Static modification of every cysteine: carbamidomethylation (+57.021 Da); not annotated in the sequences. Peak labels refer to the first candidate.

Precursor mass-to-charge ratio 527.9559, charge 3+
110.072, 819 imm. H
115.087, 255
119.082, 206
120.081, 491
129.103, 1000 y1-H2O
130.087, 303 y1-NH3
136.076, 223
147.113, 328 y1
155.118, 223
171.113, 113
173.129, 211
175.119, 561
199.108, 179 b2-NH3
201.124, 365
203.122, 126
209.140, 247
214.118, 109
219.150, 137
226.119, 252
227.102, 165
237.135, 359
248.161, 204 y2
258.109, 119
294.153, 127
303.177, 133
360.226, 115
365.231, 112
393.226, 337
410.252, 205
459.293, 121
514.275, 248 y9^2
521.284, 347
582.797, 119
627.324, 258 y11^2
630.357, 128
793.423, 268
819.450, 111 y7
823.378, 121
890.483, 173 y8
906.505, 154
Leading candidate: KSLPEHAEIESLTK (prob. 0.90)
Mods: none; Molecular formula: C69H116N18O24; Error: +3.1 ppm; Share of listed intensity explained: 36%; Backbone bonds with an ion: 6 of 13; From protein: C4-type zinc ribbon domain-containing protein (OGH68_10120, A0ABY6IJV6); Protein positions: 29-42; Neutral mass: 1580.846 Da; Residues whose order the peaks leave open: K1-L3, P4-E5, E8-L12

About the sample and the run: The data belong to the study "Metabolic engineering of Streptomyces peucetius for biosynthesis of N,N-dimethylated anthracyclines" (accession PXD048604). The sample comes from Streptomyces peucetius subsp. caesius. The proteins underwent trypsin digestion. For these measurements the instrument was Q Exactive HF and fragmentation was done by HCD.